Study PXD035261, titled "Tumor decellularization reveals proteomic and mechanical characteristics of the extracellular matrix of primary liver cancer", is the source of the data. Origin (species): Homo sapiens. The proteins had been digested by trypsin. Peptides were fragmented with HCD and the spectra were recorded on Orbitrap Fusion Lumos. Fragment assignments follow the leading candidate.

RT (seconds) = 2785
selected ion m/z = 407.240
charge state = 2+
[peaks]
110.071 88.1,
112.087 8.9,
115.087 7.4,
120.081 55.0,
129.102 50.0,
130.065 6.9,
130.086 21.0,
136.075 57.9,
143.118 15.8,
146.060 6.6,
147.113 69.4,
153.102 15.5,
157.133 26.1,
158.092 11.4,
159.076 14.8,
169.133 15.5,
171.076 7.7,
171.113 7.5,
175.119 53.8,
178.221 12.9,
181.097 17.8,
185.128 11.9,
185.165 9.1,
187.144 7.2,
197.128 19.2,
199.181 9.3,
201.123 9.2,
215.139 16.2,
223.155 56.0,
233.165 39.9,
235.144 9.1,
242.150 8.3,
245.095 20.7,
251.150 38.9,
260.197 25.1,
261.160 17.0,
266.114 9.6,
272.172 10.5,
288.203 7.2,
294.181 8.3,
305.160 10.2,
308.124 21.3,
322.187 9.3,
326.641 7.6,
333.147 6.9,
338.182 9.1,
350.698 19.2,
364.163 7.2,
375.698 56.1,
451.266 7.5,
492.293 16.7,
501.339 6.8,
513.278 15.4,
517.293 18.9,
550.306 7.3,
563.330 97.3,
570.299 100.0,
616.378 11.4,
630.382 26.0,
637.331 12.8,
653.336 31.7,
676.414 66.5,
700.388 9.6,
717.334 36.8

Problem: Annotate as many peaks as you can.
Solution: [(110.07, "immonium H"), (112.09, "immonium R-NH3"), (120.08, "immonium F"), (158.09, "y1-NH3"), (175.12, "y1"), (223.16, "a2"), (242.15, "internal LAG"), (251.15, "b2"), (305.16, "y2-NH3"), (322.19, "b3"), (492.29, "b5"), (563.33, "y5"), (676.41, "y6")]

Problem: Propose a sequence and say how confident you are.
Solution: HLAGLFR
Assignment confidence: 95%

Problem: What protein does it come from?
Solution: Beta-galactosidase-1-like protein (GLB1L, Q6UWU2), residues 200 to 206.

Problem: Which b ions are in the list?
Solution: b2, b3 and b5.

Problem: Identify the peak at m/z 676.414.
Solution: The peak at m/z 676.414 is the ion y6, which here means the last 6 residues (LAGLFR), charge 1+.

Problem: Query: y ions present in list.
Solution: y1, y5 and y6.